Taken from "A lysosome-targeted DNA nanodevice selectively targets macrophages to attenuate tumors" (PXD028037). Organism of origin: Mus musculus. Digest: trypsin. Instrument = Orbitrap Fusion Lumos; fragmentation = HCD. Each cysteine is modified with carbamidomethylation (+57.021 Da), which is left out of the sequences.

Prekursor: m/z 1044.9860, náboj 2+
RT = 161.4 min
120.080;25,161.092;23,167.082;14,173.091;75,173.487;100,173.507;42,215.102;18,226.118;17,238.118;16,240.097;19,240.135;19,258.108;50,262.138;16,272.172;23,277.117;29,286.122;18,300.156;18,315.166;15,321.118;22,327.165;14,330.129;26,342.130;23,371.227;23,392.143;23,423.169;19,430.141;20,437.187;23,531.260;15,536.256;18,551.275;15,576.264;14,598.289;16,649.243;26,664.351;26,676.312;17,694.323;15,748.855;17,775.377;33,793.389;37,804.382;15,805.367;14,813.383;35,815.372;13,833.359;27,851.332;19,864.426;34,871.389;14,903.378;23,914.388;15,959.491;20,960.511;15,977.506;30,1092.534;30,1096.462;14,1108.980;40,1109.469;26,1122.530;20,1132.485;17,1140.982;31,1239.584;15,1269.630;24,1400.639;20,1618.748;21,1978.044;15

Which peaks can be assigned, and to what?
161.092	y2 +AA
262.138	y3 +T
371.227	b3 +EKL
531.260	b4 +C
694.323	b5 +Y
793.389	b6 +V
864.426	b7 +A
977.506	b8 +L
1092.534	b9 +D
748.855	b12++ +FEQ
813.383	b13++ +E
315.166	y4-H2O
240.135	b2-H2O
676.312	b5-H2O
775.377	b6-H2O
959.491	b8-H2O
804.382	b13-H2O++
300.156	internal ALD
392.143	internal DFE
423.169	internal CYV
536.256	internal LCYV
120.080	Imm-F

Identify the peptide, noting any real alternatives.
EKLCYVALDFEQEMATAA
Est. probability: 99%
Not ruled out: n/a

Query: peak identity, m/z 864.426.
At m/z 864.426 the ion is b7, which denotes the first 7 residues (EKLCYVA), charge 1+.

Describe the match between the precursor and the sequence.
Theoretical m/z = 1044.9845, thus error = +1.5 ppm.